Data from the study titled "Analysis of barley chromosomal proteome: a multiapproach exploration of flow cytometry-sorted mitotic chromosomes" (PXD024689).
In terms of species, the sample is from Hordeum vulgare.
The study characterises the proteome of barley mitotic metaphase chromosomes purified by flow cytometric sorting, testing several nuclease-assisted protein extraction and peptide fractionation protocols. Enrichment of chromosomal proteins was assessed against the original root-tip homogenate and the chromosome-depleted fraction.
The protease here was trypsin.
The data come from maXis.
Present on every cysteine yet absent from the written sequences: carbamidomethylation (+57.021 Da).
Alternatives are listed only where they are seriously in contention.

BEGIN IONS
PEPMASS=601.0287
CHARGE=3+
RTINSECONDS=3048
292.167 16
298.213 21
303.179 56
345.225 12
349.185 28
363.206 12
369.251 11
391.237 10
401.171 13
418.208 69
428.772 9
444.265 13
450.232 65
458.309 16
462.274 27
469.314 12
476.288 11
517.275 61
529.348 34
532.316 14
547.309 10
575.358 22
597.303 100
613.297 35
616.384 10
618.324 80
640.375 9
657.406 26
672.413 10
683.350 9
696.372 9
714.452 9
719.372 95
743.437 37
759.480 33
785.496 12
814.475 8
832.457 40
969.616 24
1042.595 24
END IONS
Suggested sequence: LALAYKVPIITTVDGAR (0.99)
Mods: none
Molecular formula: C83H141N21O23
Theoretical neutral mass: 1800.0509 Da
Precursor error: +7.4 ppm
Bond coverage: 11 of 16
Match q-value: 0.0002
Peak identities: internal YK = 292.17; b3 = 298.21; y3 = 303.18; internal AYK = 363.21; b4 = 369.25; internal YKV = 391.24; y4 = 418.21; b8²⁺ = 428.77; internal AYKV = 462.27; internal LAYK = 476.29; y5 = 517.28; b5 = 532.32; y6 = 618.32; y7 = 719.37; b7 = 759.48; y8 = 832.46; b9 = 969.62; y10 = 1042.60